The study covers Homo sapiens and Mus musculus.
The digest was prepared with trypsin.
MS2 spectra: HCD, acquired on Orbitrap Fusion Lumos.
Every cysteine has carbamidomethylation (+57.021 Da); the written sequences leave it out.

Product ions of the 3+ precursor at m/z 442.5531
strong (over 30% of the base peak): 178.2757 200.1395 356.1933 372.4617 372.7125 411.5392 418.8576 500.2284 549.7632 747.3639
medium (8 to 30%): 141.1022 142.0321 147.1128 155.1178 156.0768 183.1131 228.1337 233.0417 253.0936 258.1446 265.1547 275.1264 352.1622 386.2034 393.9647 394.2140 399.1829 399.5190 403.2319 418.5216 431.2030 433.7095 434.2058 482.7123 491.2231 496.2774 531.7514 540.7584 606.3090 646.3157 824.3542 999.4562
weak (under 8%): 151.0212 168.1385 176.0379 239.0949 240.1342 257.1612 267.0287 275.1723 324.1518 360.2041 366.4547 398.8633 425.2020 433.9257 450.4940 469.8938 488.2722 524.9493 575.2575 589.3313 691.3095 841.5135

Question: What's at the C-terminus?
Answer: K = lysine.

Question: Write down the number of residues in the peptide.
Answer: A total of 11 residues.

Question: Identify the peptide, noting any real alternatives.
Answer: NIVDHTNEQQK, probability 0.99

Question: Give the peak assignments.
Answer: 147.1128 y1; 200.1395 a2; 228.1337 b2; 253.0936 internal DH; 257.1612 y2-H2O; 258.1446 y2-NH3; 275.1723 y2; 352.1622 internal VDH; 386.2034 y3-NH3; 403.2319 y3; 425.2020 b4-NH3; 433.7095 y7-H2O^2; 434.2058 y7-NH3^2; 491.2231 y8-H2O^2; 500.2284 y8^2; 540.7584 y9-H2O^2; 549.7632 y9^2; 606.3090 y10^2; 646.3157 y5; 747.3639 y6; 999.4562 y8

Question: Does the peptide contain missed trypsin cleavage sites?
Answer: There are none.